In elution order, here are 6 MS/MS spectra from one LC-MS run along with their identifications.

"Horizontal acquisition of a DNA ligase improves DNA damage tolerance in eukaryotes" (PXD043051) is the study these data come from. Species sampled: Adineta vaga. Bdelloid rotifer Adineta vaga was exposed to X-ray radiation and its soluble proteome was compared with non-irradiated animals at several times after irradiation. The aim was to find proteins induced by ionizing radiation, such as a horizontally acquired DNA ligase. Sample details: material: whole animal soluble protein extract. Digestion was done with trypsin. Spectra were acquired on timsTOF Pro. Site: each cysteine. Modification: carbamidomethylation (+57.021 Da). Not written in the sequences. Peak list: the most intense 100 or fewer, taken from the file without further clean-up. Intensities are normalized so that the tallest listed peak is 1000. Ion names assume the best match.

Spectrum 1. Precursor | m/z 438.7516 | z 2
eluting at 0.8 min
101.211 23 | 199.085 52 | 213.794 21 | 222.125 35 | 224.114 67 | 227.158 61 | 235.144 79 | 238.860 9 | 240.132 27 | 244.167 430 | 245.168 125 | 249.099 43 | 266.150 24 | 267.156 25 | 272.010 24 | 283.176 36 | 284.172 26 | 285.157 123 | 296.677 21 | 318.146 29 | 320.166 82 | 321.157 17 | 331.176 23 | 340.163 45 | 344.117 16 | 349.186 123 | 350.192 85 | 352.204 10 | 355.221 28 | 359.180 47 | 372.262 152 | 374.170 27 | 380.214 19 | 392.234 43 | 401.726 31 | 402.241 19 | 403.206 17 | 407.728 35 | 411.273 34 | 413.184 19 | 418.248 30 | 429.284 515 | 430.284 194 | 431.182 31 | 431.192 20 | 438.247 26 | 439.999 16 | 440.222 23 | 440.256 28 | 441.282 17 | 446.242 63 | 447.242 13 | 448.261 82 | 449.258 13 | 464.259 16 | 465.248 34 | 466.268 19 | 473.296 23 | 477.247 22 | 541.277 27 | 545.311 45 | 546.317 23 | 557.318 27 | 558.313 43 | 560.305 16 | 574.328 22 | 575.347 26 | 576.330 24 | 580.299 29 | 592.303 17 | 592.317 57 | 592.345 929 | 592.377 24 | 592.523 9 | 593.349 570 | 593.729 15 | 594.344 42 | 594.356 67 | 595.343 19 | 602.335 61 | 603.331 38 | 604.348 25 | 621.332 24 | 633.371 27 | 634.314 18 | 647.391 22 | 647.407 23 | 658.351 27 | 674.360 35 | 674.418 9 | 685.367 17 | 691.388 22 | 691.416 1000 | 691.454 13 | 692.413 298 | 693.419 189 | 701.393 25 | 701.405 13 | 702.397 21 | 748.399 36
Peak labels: y2+ = 244.17 | y3+ = 372.26 | y4+ = 429.28 | y5+ = 592.35 | y5++ = 296.68 | y6+ = 691.42 | b3+ = 285.16 | y4-H2O+ = 411.27 | y7-NH3++ = 401.73 | b4-NH3+ = 431.19 | internal GKP = 283.18 | internal YGK = 349.19 | internal YGKP = 446.24 | y2+ 13C = 245.17 | y4+ 13C = 430.28 | internal YGKP 13C = 447.24 | y5+ 13C = 593.35 | y5+ 13C2 = 594.36 | y6+ 13C = 692.41 | y6+ 13C2 = 693.42
Peptide call: GQVYGKPK (fairly confident)
Matched intensity: 67%

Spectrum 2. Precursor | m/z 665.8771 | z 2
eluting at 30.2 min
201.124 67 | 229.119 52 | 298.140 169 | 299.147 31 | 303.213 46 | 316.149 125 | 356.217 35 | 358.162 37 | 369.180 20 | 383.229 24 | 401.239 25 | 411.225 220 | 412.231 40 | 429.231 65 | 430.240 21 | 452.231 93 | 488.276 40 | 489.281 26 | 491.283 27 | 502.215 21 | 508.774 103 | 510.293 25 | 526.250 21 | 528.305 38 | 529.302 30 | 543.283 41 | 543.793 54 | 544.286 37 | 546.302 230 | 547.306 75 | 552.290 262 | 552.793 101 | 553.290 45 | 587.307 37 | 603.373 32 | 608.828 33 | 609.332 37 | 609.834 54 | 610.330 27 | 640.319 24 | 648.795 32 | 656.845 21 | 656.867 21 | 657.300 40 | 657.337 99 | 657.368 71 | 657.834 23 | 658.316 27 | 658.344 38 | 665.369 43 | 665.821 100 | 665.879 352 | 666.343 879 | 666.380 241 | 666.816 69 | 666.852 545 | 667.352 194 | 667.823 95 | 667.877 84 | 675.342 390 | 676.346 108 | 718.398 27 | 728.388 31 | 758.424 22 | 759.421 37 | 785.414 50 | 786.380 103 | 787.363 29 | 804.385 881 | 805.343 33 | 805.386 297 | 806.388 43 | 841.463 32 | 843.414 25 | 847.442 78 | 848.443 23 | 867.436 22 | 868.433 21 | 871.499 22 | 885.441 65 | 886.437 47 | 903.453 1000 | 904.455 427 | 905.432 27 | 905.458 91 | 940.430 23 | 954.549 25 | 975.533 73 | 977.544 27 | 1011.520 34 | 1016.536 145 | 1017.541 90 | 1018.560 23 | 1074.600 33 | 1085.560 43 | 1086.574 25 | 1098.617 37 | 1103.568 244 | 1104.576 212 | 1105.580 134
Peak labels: y5+ = 603.37 | y6+ = 718.40 | y7+ = 847.44 | y8+ = 975.53 | y8++ = 488.28 | y10++ = 609.33 | b3+ = 356.22 | b6+ = 728.39 | b7+ = 841.46 | b8+ = 954.55 | y9-H2O++ = 543.79 | p-H2O++ = 656.87 | p-NH3++ = 657.37 | p++ = 665.88 | y10++ 13C = 609.83 | y10++ 13C2 = 610.33 | p++ 13C = 666.38 | y7+ 13C = 848.44
Peptide call: IIEKEDIIETK (fairly confident)
Matched intensity: 12%

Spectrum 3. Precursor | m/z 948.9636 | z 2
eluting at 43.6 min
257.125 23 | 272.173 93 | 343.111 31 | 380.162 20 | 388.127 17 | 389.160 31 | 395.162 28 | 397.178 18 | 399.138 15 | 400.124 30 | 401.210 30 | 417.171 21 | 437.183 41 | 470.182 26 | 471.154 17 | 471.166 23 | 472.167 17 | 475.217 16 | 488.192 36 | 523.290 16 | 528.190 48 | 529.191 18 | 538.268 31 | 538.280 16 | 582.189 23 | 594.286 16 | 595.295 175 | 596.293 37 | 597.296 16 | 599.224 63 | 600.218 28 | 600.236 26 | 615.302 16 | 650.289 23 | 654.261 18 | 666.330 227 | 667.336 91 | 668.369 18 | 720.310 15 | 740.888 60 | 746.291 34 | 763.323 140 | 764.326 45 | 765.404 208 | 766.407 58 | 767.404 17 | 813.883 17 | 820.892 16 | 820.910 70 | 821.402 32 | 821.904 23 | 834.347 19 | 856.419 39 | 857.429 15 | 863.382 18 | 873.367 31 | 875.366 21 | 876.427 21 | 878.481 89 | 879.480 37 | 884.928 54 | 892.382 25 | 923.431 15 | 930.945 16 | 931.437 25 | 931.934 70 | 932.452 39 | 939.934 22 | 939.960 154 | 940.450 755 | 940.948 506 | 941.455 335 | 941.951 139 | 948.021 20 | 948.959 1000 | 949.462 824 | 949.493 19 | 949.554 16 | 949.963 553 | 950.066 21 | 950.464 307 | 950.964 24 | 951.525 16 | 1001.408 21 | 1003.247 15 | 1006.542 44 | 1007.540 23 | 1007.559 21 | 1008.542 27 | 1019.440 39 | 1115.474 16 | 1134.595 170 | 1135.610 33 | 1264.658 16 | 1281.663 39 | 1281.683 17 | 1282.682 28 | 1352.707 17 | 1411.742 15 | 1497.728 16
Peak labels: y2+ = 272.17 | y3+ = 401.21 | y4+ = 538.27 | y5+ = 595.30 | y6+ = 666.33 | y7+ = 765.40 | y8+ = 878.48 | y9+ = 1006.54 | y10+ = 1134.60 | y11+ = 1281.66 | y12+ = 1352.71 | y14++ = 740.89 | y15++ = 820.91 | y16++ = 856.42 | y17++ = 884.93 | b3+ = 257.13 | b5+ = 488.19 | b8+ = 763.32 | b10+ = 1019.44 | y11-NH3+ = 1264.66 | y17-NH3++ = 876.43 | b4-H2O+ = 399.14 | b4-NH3+ = 400.12 | b5-H2O+ = 470.18 | b5-NH3+ = 471.17 | b6-NH3+ = 528.19 | b7-NH3+ = 599.22 | b8-NH3+ = 746.29 | b9-H2O+ = 873.37 | b10-H2O+ = 1001.41 | b11-NH3+ = 1115.47 | p-H2O++ = 939.96 | p-NH3++ = 940.45 | p++ = 948.96 | b6-NH3+ 13C = 529.19 | y5+ 13C = 596.29 | y5+ 13C2 = 597.30 | y6+ 13C = 667.34 | b8+ 13C = 764.33 | y7+ 13C = 766.41 | y7+ 13C2 = 767.40 | y8+ 13C = 879.48 | p-NH3++ 13C = 940.95 | p-NH3++ 13C2 = 941.46 | p-NH3++ 13C3 = 941.95 | p++ 13C = 949.46 | p++ 13C2 = 949.96 | p++ 13C3 = 950.46 | y9+ 13C = 1007.54 | y9+ 13C2 = 1008.54
Peptide call: QGACAGAFQQIVAGHEPR (confident)
Matched intensity: 86%

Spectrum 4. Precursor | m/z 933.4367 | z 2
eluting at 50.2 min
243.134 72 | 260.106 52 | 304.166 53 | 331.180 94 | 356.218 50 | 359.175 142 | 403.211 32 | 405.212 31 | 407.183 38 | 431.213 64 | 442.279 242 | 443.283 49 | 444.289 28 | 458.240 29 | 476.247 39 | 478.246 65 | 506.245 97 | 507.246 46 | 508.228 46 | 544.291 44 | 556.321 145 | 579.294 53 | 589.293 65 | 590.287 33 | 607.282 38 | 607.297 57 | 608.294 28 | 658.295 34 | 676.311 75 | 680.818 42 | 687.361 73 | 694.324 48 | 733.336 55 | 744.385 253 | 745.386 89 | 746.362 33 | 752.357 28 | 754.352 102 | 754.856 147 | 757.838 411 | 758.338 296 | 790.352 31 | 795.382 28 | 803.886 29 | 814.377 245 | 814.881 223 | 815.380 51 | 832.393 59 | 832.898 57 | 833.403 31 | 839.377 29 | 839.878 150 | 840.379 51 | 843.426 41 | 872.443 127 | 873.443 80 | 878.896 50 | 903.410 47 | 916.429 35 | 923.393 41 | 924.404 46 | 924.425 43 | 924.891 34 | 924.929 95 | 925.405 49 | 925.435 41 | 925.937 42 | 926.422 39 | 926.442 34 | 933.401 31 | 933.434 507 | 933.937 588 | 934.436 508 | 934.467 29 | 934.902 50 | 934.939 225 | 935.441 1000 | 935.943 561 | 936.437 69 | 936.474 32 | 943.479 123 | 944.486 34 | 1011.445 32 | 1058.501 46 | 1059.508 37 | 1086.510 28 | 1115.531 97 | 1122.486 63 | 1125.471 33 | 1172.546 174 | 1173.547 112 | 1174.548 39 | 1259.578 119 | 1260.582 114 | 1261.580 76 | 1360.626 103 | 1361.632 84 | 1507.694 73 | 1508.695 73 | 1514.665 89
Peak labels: y4+ = 442.28 | y5+ = 556.32 | y6+ = 687.36 | y7+ = 744.39 | y8+ = 872.44 | y9+ = 943.48 | y10+ = 1058.50 | y11+ = 1115.53 | y12+ = 1172.55 | y13+ = 1259.58 | y14+ = 1360.63 | y14++ = 680.82 | y15+ = 1507.69 | y15++ = 754.35 | y16++ = 803.89 | y17++ = 832.39 | b3+ = 260.11 | b4+ = 359.18 | b5+ = 506.25 | b6+ = 607.30 | b7+ = 694.32 | b10+ = 923.39 | b12+ = 1122.49 | y16-NH3++ = 795.38 | b7-H2O+ = 676.31 | b8-H2O+ = 733.34 | b9-H2O+ = 790.35 | a4+ = 331.18 | a5+ = 478.25 | a6+ = 579.29 | p-H2O++ = 924.43 | p-NH3++ = 924.93 | p++ = 933.43 | internal GVF = 304.17 | internal GVFT = 405.21 | y4+ 13C = 443.28 | y4+ 13C2 = 444.29 | b5+ 13C = 507.25 | y7+ 13C = 745.39 | y15++ 13C = 754.86 | y17++ 13C = 832.90 | y17++ 13C2 = 833.40 | y8+ 13C = 873.44 | b10+ 13C = 924.40 | p-NH3++ 13C = 925.44 | p-NH3++ 13C2 = 925.94 | p-NH3++ 13C3 = 926.44 | p++ 13C = 933.94 | p++ 13C2 = 934.44 | p++ 13C3 = 934.94 | y9+ 13C = 944.49 | y10+ 13C = 1059.51 | y12+ 13C = 1173.55 | y12+ 13C2 = 1174.55 | y13+ 13C = 1260.58 | y13+ 13C2 = 1261.58 | y14+ 13C = 1361.63 | y15+ 13C = 1508.70
Peptide call: AMGVFTSGGDAQGMNPAVR (confident)
Matched intensity: 58%

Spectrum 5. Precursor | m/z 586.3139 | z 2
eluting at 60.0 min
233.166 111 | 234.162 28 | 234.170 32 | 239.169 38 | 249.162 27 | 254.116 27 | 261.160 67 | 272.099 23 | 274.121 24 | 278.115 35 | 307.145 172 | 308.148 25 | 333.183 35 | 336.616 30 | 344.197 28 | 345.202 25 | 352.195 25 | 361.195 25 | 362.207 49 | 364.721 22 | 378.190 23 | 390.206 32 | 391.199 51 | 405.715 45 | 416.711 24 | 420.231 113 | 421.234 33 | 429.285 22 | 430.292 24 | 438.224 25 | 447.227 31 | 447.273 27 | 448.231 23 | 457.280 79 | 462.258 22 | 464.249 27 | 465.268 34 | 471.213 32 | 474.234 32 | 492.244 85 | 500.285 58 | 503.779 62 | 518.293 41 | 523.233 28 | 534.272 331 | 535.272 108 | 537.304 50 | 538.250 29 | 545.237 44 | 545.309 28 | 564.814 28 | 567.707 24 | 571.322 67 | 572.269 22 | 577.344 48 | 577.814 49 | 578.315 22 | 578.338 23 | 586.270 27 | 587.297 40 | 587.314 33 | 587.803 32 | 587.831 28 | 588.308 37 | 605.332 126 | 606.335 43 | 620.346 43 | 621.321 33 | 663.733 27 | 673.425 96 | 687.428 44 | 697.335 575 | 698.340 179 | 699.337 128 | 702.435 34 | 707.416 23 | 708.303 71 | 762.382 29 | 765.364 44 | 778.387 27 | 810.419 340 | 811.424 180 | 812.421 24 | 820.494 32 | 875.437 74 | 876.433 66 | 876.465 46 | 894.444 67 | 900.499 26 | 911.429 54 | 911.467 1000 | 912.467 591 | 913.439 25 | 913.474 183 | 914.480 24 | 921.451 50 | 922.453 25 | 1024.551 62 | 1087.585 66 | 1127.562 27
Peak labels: y2+ = 307.15 | y3+ = 420.23 | y4+ = 534.27 | y5+ = 697.34 | y6+ = 810.42 | y6++ = 405.72 | y7+ = 911.47 | y8+ = 1024.55 | b2+ = 261.16 | b3+ = 362.21 | y7-NH3+ = 894.44 | y7-H2O++ = 447.23 | y8-H2O++ = 503.78 | b3-H2O+ = 344.20 | b4-H2O+ = 457.28 | b5-H2O+ = 620.35 | a2+ = 233.17 | internal LC = 274.12 | internal YN = 278.12 | internal LYN = 391.20 | internal TLYN = 492.24 | a2+ 13C = 234.17 | y2+ 13C = 308.15 | y3+ 13C = 421.23 | y4+ 13C = 535.27 | y5+ 13C = 698.34 | y5+ 13C2 = 699.34 | y6+ 13C = 811.42 | y6+ 13C2 = 812.42 | y7+ 13C = 912.47 | y7+ 13C2 = 913.47 | y7+ 13C3 = 914.48
Peptide call: FITLYNLCK (confident)
Matched intensity: 66%

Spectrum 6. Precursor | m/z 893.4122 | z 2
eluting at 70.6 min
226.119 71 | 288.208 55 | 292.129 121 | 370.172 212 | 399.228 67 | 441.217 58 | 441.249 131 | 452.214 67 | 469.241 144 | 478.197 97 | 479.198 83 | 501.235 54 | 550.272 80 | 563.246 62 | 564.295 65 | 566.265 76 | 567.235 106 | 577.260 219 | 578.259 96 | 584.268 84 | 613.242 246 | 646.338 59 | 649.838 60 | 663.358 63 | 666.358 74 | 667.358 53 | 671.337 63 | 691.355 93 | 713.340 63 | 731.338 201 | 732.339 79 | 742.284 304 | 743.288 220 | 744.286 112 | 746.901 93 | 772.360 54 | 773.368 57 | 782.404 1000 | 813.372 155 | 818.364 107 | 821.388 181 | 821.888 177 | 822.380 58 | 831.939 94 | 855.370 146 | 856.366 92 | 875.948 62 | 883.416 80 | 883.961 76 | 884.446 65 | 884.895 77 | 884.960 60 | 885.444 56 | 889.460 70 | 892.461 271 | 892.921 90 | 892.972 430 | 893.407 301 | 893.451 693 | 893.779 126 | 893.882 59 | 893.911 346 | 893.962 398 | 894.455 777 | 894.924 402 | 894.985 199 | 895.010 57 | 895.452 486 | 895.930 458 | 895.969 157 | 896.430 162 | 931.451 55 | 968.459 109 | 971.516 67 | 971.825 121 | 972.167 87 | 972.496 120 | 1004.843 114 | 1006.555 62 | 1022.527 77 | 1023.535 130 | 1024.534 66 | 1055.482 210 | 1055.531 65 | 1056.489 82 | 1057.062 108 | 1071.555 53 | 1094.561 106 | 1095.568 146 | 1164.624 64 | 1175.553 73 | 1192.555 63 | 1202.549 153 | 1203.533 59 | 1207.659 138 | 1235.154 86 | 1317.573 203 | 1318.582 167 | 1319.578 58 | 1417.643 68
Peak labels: y4+ = 613.24 | y5+ = 742.28 | y6+ = 855.37 | y7+ = 968.46 | y8+ = 1055.48 | y9+ = 1202.55 | y10+ = 1317.57 | y13++ = 821.39 | b4+ = 370.17 | b5+ = 469.24 | b6+ = 584.27 | b7+ = 731.34 | b8+ = 818.36 | b9+ = 931.45 | b5-NH3+ = 452.21 | b6-H2O+ = 566.27 | b6-NH3+ = 567.24 | a5+ = 441.25 | p-NH3++ = 884.90 | p++ = 893.41 | b7+ 13C = 732.34 | y5+ 13C = 743.29 | y5+ 13C2 = 744.29 | y13++ 13C = 821.89 | y6+ 13C = 856.37 | y8+ 13C = 1056.49 | y10+ 13C = 1318.58 | y10+ 13C2 = 1319.58
Peptide call: SGPQVDFSIIEYCDR (confident)
Matched intensity: 28%